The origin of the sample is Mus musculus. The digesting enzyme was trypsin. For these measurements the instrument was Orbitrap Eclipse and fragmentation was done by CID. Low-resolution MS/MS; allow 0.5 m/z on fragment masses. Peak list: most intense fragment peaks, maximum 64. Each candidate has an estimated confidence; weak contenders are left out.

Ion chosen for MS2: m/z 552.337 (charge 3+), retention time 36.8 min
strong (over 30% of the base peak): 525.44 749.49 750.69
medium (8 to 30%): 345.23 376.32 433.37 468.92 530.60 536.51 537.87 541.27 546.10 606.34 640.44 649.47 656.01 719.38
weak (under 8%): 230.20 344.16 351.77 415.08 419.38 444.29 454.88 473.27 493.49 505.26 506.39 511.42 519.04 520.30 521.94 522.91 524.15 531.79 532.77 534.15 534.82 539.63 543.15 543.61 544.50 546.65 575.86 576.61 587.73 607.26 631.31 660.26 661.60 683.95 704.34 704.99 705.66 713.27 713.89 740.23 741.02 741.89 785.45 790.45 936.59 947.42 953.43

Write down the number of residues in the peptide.
8 residues long.

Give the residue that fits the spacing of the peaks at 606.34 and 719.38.
A difference of 113.04 is observed; it matches leucine or isoleucine (L/I), residue mass 113.08.

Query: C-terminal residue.
Lysine (K)

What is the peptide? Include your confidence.
[+229.1629]-DK[+229.1629]YALTEK[+229.1629] (99%)

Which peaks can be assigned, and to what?
376.32 [y(1)], 505.26 [y(2)], 606.34 [y(3)], 719.38 [y(4)], 790.45 [y(5)], 953.43 [y(6)], 656.01 [y(7)^2], 345.23 [b(1)], 433.37 [b(3)^2], 468.92 [b(4)^2], 525.44 [b(5)^2], 575.86 [b(6)^2], 640.44 [b(7)^2], 607.26 [y(3) 13C]

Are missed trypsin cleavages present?
1 left uncut: after K2.